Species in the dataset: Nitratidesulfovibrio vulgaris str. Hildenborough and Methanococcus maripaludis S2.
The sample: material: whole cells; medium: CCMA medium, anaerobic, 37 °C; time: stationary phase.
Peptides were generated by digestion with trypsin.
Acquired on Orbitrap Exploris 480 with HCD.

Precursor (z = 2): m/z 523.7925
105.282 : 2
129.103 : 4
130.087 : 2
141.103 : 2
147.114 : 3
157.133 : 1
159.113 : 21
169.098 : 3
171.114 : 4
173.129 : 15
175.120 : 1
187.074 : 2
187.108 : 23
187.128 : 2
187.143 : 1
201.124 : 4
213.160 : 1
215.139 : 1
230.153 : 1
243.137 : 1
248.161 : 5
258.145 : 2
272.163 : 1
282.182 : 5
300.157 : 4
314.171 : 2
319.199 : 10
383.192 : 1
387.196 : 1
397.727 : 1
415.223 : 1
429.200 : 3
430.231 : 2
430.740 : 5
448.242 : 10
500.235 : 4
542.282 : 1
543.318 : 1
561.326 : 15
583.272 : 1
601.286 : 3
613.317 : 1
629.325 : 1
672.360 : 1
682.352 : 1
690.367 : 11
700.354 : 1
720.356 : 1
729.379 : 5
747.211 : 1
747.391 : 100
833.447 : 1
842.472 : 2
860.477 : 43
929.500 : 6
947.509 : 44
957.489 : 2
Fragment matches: y7 (747.391) | y9 (947.509) | y8 (860.477) | b2 (187.108) | a2 (159.113) | internal SI-CO (173.129) | y5 (561.326) | y6 (690.367) | y3 (319.199) | y4 (448.242) | y9-H2O (929.500) | y2 (248.161) | b3-H2O (282.182) | y7-H2O (729.379) | y8++ (430.740) | internal IGE (300.157) | y1-H2O (129.103) | internal IG (171.114) | internal SI (201.124) | y1 (147.114) | internal GEIE (429.200) | b2-H2O (169.098) | internal SIG (258.145) | y8-H2O (842.472) | y4-H2O (430.231) | internal IEA (314.171) | y1-NH3 (130.087) | y6-H2O (672.360) | y5-H2O++ (272.163) | internal EI (243.137) | internal EI-CO (215.139) | internal IEAT (415.223) | y2-H2O (230.153) | y5-H2O (543.318)
Candidate sequences:
- VSIGEIEATK (99%)
Molecular formula: C45H79N11O17; Calculated monoisotopic mass: 1045.5655 Da; Matched intensity: 91%; Bonds covered: 9 of 9; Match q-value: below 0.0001; Protein match: UPF0033 domain-containing protein (MMP1634, Q6LWS2); Protein's organism: Methanococcus maripaludis; Measured neutral mass: 1045.570 Da; Stretches of unproven order: none